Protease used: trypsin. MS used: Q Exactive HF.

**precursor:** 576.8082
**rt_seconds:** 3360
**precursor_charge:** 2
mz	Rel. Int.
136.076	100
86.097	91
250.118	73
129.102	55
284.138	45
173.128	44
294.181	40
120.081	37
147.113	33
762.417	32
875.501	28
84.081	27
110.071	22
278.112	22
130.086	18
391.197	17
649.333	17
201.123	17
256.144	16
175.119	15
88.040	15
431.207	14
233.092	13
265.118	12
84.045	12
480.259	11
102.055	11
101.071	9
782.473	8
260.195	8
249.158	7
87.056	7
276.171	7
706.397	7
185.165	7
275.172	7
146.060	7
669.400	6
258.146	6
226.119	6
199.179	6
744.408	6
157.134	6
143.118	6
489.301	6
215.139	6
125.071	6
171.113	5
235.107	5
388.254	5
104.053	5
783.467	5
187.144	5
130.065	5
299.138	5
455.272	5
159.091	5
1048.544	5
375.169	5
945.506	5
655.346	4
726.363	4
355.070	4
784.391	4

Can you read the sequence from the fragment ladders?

The neutral mass of the precursor (m/z 576.8082, 2+) is 1151.602 Da.

For the y series, read from the C-terminus and start from water plus a proton (19.018):
y1 147.113: +128.095 = K
y2 275.172: +128.059 = Q
y3 388.254: +113.082 = L/I
y4 489.301: +101.047 = T
y5 649.333: +160.032 = C(+57.02)
y6 762.417: +113.084 = L/I
y7 875.501: +113.084 = L/I
Mass difference, last y ion to MH+: 277.11 = tentatively N + Y, order unknown

Stepping through the b ions from the N-terminus, beginning from a proton (1.007):
b2 278.112: +277.105 = tentatively N + Y, order unknown
b3 391.197: +113.085 = L/I

Reading, N- to C-terminus: {277.105}LLC(cam)TLQK (unresolved stretches are given as masses). Read L as L or I.

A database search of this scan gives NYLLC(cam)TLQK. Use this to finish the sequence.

NY weighs 277.106, for the gap of 277.105.
The peptide's calculated mass is 1151.601 Da.

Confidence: confident
Peak labels: 84.045 -> Q-NH3 immonium, 84.081 -> K-NH3 immonium, 86.097 -> L/I immonium, 87.056 -> a1, 101.071 -> Q immonium, 129.102 -> y1-H2O, 130.086 -> y1-NH3, 136.076 -> Y immonium, 147.113 -> y1, 187.144 -> internal-TL-CO, 215.139 -> internal-TL, 250.118 -> a2, 258.146 -> y2-NH3, 275.172 -> y2, 278.112 -> b2, 375.169 -> internal-LC(cam)T, 388.254 -> y3, 391.197 -> b3, 489.301 -> y4, 649.333 -> y5, 744.408 -> y6-H2O, 762.417 -> y6, 875.501 -> y7